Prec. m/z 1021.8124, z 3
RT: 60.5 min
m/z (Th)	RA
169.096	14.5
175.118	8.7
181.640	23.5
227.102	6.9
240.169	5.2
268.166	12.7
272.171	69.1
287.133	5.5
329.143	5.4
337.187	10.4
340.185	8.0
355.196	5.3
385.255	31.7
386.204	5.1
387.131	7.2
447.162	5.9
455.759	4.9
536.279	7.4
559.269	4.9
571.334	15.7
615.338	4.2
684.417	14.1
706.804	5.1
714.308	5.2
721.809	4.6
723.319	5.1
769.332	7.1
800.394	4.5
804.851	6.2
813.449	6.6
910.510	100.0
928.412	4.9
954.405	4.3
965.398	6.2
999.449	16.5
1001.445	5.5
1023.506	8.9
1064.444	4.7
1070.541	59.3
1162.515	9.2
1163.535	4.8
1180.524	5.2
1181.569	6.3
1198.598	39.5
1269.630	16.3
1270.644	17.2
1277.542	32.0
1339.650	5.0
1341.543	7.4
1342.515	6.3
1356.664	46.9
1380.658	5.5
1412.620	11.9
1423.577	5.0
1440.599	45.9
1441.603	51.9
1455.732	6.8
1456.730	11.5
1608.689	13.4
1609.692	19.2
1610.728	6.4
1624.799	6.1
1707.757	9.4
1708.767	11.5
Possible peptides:
  VNDFDISHAYDYPAVSAQC(cam)PELWIPR, 0.99
Mods: carbamidomethylation on C19
Molecular formula: C139H199N35O42S
Explained intensity: 82%
Bonds covered: 18 of 25
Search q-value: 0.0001
Organism: Saccharomyces cerevisiae
Neutral mass: 3062.415 Da
Stretches of unproven order: V1-D3, F4-H8, P20-E21
Annotation: 169.10 PA internal, 175.12 y1, 227.10 PE internal, 268.17 PAV internal, 272.17 y2, 287.13 SAQ internal, 329.14 b3, 340.19 PEL internal, 355.20 PAVS internal, 385.26 y3, 386.20 VSAQ internal, 387.13 C(cam)PE internal, 447.16 SAQC(cam) internal, 455.76 y7^2, 571.33 y4, 684.42 y5, 769.33 b13^2, 804.85 b14^2, 910.51 y7, 928.41 b8, 999.45 b9, 1070.54 y8, 1162.52 b10, 1181.57 y9-NH3, 1198.60 y9, 1269.63 y10, 1270.64 y10 isotope, 1277.54 b11, 1339.65 y11-NH3, 1356.66 y11, 1423.58 b12-NH3, 1440.60 b12, 1441.60 b12 isotope, 1455.73 y12, 1456.73 y12 isotope, 1608.69 b14, 1609.69 b14 isotope, 1707.76 b15, 1708.77 b15 isotope

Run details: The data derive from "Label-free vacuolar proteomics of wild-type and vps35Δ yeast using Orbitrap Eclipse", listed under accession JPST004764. This one is from Saccharomyces cerevisiae. Experimental condition: strain: BY4741; material: isolated vacuoles; genotype: vps35 deletion; time: stationary phase. Peptides were generated by digestion with trypsin. Measured on Orbitrap Eclipse (HCD).